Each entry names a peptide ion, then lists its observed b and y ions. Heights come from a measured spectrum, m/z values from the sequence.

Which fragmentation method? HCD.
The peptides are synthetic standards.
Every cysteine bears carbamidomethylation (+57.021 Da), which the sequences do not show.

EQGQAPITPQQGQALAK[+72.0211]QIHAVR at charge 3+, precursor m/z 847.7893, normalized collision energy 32
175.12 / 26.0 y1
241.65 / 0.4 y4^2+
258.11 / 23.2 b2
274.19 / 6.4 y2
345.22 / 9.2 y3
443.19 / 14.5 b4
462.27 / 1.7 y7^2+
482.28 / 22.0 y4
497.79 / 1.0 y8^2+
514.23 / 12.1 b5
554.34 / 12.5 y9^2+
589.85 / 4.5 y10^2+
595.37 / 10.1 y5
611.28 / 5.1 b6
682.39 / 5.0 y12^2+
723.43 / 12.0 y6
746.42 / 2.0 y13^2+
810.45 / 4.7 y14^2+
825.41 / 1.3 b8
858.98 / 72.2 y15^2+
909.50 / 57.6 y16^2+
922.46 / 1.2 b9
923.54 / 13.3 y7
994.58 / 19.3 y8
1014.57 / 100.0 y18^2+
1050.09 / 13.6 y19^2+
1107.66 / 13.7 y9
1142.63 / 3.5 y21^2+
1178.70 / 10.9 y10
1363.78 / 15.1 y12
1491.84 / 3.7 y13
1619.90 / 0.9 y14
1716.95 / 11.1 y15
1931.08 / 0.2 y17

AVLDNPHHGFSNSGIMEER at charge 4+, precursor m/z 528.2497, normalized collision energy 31
171.11 / 49.8 b2
175.12 / 23.6 y1
282.63 / 11.1 y4^2+
284.20 / 3.1 b3
304.16 / 34.4 y2
339.17 / 4.0 y5^2+
367.68 / 6.1 y6^2+
399.22 / 3.0 b4
411.19 / 0.8 y7^2+
433.20 / 40.2 y3
442.72 / 0.3 b8^2+
471.23 / 0.2 b9^2+
513.27 / 2.2 b5
564.24 / 100.0 y4
610.32 / 0.7 b6
645.30 / 10.5 b12^2+
647.30 / 0.4 y17^3+
677.33 / 15.1 y5
680.32 / 4.8 y18^3+
688.82 / 6.3 b13^2+
717.33 / 13.5 b14^2+
734.35 / 10.7 y6
750.84 / 1.6 y13^2+
773.87 / 13.2 b15^2+
799.36 / 3.1 y14^2+
821.38 / 4.3 y7
884.44 / 0.5 b8
913.90 / 1.8 y16^2+
935.43 / 2.6 y8
941.46 / 3.9 b9
1022.46 / 3.7 y9
1088.53 / 2.0 b10
1226.55 / 1.0 y11
1363.61 / 0.7 y12
1376.63 / 0.4 b13
1433.66 / 1.0 b14

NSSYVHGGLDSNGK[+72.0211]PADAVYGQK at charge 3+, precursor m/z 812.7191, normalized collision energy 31
147.11 / 22.4 y1
202.08 / 13.5 b2
275.17 / 5.2 y2
289.11 / 0.7 b3
332.19 / 11.8 y3
373.17 / 3.2 b7^2+
452.18 / 2.2 b4
458.22 / 1.1 b9^2+
474.74 / 27.6 y9^2+
495.26 / 22.4 y4
551.25 / 4.2 b5
574.80 / 9.7 y10^2+
594.32 / 6.4 y5
603.31 / 0.9 y11^2+
665.36 / 14.6 y6
688.30 / 3.7 b6
745.33 / 5.2 b7
780.39 / 22.6 y7
851.43 / 16.1 y8
915.43 / 4.5 b9
948.48 / 100.0 y9
1030.46 / 6.7 b10
1117.49 / 1.6 b11
1148.59 / 1.3 y10
1205.62 / 2.6 y11
1288.56 / 9.7 b13

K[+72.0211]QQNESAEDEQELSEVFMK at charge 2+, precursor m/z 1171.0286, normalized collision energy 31
147.11 / 14.1 y1
278.15 / 17.9 y2
329.18 / 100.0 b2
425.22 / 44.2 y3
457.24 / 59.8 b3
524.29 / 17.1 y4
571.28 / 34.6 b4
653.33 / 18.9 y5
700.33 / 32.5 b5
740.36 / 40.6 y6
742.33 / 13.8 y12^2+
744.81 / 7.6 b12^2+
787.36 / 11.1 b6
853.45 / 22.7 y7
858.40 / 2.7 b7
909.39 / 2.5 b15^2+
982.49 / 13.9 y8
987.44 / 12.0 b8
1032.46 / 1.8 b17^2+
1102.46 / 5.1 b9
1110.55 / 3.4 y9
1239.59 / 10.5 y10
1354.62 / 22.7 y11
1359.57 / 2.6 b11
1483.66 / 14.5 y12
1554.70 / 9.6 y13
1601.69 / 1.0 b13
1641.73 / 14.9 y14
1770.77 / 0.8 y15

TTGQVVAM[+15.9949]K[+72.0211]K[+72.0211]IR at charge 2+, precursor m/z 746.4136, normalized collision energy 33
175.12 / 59.6 y1
203.10 / 32.2 b2
260.12 / 3.8 b3
288.20 / 16.7 y2
388.18 / 27.2 b4
487.25 / 14.6 b5
488.32 / 10.5 y3
503.29 / 8.0 y7^2+
688.44 / 21.0 y4
835.47 / 26.2 y5
906.51 / 88.9 y6
1005.58 / 100.0 y7
1104.64 / 47.9 y8
1289.72 / 18.1 y10